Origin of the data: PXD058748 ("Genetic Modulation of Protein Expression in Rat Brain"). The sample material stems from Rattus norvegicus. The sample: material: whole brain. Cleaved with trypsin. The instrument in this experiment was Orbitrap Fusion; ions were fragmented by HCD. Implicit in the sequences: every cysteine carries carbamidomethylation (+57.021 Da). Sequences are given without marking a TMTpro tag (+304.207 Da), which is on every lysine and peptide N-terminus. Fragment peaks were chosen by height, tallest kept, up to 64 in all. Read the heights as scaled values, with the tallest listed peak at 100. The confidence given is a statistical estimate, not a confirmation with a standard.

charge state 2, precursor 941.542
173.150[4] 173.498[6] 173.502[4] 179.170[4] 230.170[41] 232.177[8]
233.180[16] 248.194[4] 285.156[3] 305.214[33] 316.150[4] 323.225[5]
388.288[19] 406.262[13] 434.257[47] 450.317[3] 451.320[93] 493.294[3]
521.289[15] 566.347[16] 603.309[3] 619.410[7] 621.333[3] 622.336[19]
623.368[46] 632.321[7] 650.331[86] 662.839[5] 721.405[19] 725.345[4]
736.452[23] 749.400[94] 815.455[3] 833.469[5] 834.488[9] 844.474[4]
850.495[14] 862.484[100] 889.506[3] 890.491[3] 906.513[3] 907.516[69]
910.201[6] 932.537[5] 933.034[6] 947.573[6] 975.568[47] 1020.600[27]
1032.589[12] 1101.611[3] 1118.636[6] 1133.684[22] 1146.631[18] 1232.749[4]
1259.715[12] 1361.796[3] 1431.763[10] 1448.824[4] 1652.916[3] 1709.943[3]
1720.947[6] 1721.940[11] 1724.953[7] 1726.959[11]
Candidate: ESEVLIGNLGDK
Confidence in the match: 99%
Alternative assignments: none found
Modified residues: only the fixed ones; Chemical formula: C70[13C]14H142N16[15N]4O27; Matched intensity: 83%; Backbone bonds with an ion: 11 of 11; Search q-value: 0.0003; Order not fixed by the main ion series: none
Fragment matches: 862.484 [b5] | 749.400 [b4] | 451.320 [y1] | 650.331 [b3] | 907.516 [y6] | 434.257 [b1] | 975.568 [b6] | 623.368 [y3] | 305.214 [whole tag] | 1020.600 [y7] | 736.452 [y4] | 1133.684 [y8] | 622.336 [a3] | 721.405 [a4] | 1146.631 [b8] | 566.347 [y2] | 521.289 [b2] | 850.495 [y5] | 406.262 [a1] | 1032.589 [b7] | 1259.715 [b9] | 1431.763 [b11] | 834.488 [a5] | 632.321 [b3-H2O] | 933.034 [parent-NH3^2] | 1118.636 [a8] | 947.573 [a6] | 833.469 [y5-NH3] | 932.537 [parent-H2O^2] | 1232.749 [y9] | 1448.824 [y11] | 316.150 [int. SEV] | 844.474 [b5-H2O] | 889.506 [y6-H2O] | 493.294 [a2] | 285.156 [int. IGN] | 890.491 [y6-NH3] | 1361.796 [y10]